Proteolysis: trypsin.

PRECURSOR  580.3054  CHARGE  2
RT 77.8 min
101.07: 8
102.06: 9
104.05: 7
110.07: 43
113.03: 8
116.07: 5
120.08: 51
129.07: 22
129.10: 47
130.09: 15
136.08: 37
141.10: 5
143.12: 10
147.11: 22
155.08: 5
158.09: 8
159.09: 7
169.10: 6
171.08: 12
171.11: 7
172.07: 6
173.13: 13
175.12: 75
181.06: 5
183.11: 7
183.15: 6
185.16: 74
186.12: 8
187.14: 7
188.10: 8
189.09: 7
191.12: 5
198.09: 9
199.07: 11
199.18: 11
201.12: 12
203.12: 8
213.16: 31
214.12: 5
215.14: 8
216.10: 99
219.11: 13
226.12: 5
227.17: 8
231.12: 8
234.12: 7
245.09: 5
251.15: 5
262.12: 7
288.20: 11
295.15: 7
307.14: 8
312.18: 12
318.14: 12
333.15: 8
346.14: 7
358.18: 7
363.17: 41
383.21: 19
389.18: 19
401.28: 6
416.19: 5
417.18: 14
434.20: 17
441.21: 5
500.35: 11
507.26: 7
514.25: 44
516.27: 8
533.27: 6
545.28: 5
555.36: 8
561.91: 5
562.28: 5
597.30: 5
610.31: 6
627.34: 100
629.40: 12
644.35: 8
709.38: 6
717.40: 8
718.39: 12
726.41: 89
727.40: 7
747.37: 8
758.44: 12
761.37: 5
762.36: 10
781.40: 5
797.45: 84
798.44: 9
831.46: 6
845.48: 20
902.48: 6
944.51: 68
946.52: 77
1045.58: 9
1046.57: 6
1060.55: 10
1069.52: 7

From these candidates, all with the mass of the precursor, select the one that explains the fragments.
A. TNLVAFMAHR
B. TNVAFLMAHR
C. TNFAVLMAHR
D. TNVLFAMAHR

Option C, TNFAVLMAHR. Per candidate, the matched b and y ions number 6 for A, 8 for B, 12 for C and 6 for D.

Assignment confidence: 99%
Peak annotations: 104.05 (Imm-M), 110.07 (Imm-H), 120.08 (Imm-F), 143.12 (internal AV-CO), 158.09 (y1-NH3), 171.11 (internal AV), 175.12 (y1), 185.16 (internal VL-CO), 188.10 (a2), 191.12 (internal FA-CO), 198.09 (b2-H2O), 199.07 (b2-NH3), 213.16 (internal VL), 216.10 (b2), 219.11 (internal FA), 234.12 (internal NF-CO), 262.12 (internal NF), 295.15 (y2-NH3), 312.18 (y2), 333.15 (internal NFA), 346.14 (b3-NH3), 363.17 (b3), 383.21 (y3), 416.19 (b4-H2O), 417.18 (b4-NH3), 434.20 (b4), 514.25 (y4), 533.27 (b5), 610.31 (y5-NH3), 627.34 (y5), 709.38 (y6-NH3), 726.41 (y6), 797.45 (y7), 944.51 (y8)